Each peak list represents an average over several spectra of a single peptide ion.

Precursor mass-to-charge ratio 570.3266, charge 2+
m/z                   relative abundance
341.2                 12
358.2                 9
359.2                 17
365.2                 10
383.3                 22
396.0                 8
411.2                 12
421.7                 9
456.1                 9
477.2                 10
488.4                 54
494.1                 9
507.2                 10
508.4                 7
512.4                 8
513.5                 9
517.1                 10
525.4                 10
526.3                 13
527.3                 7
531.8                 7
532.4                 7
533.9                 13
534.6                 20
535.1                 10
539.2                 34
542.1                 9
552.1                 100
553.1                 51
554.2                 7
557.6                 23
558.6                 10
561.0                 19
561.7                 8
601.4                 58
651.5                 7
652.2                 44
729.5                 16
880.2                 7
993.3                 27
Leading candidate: Q(-17.03)WLQIDLLK [98%]
Formula: C55H86N12O14
Matched peaks:
488.4: y4
601.4: y5
729.5: y6
365.2: y6²⁺
421.7: y7²⁺
411.2: b3
539.2: b4
652.2: b5
383.3: a3

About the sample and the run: This sample is of Rattus norvegicus origin. Fragmentation was carried out by CID. Low-resolution MS/MS; allow 0.5 m/z on fragment masses.